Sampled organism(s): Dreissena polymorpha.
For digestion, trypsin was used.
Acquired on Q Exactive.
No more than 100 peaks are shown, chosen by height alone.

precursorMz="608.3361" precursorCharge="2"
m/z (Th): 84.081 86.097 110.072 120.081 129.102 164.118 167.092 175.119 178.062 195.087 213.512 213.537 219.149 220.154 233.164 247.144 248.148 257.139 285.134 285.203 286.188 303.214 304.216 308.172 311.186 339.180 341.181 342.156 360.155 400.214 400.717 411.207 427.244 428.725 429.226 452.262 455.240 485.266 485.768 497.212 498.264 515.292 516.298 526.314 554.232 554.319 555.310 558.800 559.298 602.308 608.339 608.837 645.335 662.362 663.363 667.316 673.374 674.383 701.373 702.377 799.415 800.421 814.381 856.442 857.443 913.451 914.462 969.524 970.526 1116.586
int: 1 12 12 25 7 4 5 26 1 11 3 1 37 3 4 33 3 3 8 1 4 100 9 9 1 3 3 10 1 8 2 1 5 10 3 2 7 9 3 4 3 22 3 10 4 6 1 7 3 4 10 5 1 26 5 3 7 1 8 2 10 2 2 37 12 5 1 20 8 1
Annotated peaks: 175.119 [y1 +R], 303.214 [y2 +K], 515.292 [y4 +PD], 662.362 [y5 +F], 799.415 [y6 +H], 400.214 [y6++], 856.442 [y7 +G], 428.725 [y7++], 969.524 [y8 +I], 485.266 [y8++], 1116.586 [y9 +F], 558.800 [y9++], 247.144 [b2 +VF], 701.373 [b6], 913.451 [b8 +PD], 285.203 [y2-H2O], 286.188 [y2-NH3], 498.264 [y4-NH3], 645.335 [y5-NH3], 219.149 [a2], 167.092 [internal GH-CO], 195.087 [internal GH], 257.139 [internal HF-CO], 285.134 [internal HF], 308.172 [internal IGH], 341.181 [internal PDK], 342.156 [internal GHF], 360.155 [internal FPD], 455.240 [internal FIGH], 497.212 [internal HFPD], 84.081 [Imm-K-NH3], 86.097 [Imm-L/I], 110.072 [Imm-H], 120.081 [Imm-F], 220.154 [a2 iso1], 248.148 [b2 iso1], 304.216 [y2 iso1], 400.717 [y6++ iso1], 429.226 [y7++ iso1], 485.768 [y8++ iso1], 516.298 [y4 iso1], 559.298 [y9++ iso1], 663.363 [y5 iso1], 702.377 [b6 iso1], 800.421 [y6 iso1], 857.443 [y7 iso1], 914.462 [b8 iso1], 970.526 [y8 iso1]
First choice: VFIGHFPDKR
Match confidence: 99%
Explained intensity: 86%
Bonds covered: 8 of 9
Source protein: phosphoenolpyruvate carboxykinase (GTP) (DPMN_174514, A0A9D4E6I1)
Location: 237-246
Protein's organism: Dreissena polymorpha
Observed mass: 1214.658 Da